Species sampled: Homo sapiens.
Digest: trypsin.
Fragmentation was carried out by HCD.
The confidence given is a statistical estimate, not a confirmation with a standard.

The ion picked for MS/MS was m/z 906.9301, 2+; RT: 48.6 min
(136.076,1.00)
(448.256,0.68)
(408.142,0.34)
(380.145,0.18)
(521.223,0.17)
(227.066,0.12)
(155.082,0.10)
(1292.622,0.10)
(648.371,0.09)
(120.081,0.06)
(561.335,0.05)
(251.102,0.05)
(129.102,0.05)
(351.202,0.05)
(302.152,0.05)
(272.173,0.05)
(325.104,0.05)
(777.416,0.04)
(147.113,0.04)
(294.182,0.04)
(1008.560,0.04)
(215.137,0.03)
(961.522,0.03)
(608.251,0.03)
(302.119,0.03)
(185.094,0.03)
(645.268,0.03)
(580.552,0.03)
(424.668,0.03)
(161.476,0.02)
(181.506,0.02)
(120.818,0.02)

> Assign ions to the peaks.
y1 +K 147.113
y2 +F 294.182
y3 +G 351.202
y4 +P 448.256
y5 +L 561.335
y6 +S 648.371
y7 +E 777.416
y9 +AL 961.522
y12 +SDE 1292.622
b3 +[Acetyl]-SDY 408.142
b4 +I 521.223
b5 +S 608.251
y1-H2O 129.102
b2-H2O 227.066
a3 380.145
int PG 155.082
int PGF 302.152
imm. F 120.081
imm. Y 136.076

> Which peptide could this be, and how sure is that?
[Acetyl]-SDYISDEALESLPGFK
Confidence: 0.99